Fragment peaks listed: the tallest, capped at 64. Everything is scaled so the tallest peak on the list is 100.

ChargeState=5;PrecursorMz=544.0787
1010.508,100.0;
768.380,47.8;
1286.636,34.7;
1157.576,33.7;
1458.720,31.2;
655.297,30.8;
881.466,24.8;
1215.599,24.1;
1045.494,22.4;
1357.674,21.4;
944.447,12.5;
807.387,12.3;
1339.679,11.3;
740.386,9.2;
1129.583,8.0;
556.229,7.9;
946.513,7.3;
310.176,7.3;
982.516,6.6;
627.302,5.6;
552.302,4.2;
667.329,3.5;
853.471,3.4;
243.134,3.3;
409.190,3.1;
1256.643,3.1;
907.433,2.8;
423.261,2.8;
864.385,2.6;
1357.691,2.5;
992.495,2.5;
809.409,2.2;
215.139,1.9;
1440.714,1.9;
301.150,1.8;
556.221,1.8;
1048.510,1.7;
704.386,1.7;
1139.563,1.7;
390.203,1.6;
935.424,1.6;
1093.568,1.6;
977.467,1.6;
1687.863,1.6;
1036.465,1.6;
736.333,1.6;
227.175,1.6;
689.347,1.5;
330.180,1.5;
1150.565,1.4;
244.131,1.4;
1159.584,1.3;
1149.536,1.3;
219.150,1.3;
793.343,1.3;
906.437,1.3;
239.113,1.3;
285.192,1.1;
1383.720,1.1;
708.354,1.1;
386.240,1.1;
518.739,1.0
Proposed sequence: unidentified
Observed mass: 2715.357 Da

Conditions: The sample comes from Flavobacterium johnsoniae. Proteins were cut into peptides with trypsin. Data were collected on Q Exactive Plus. Fragment peaks have been charge-reduced to 1+ wherever their charge could be determined.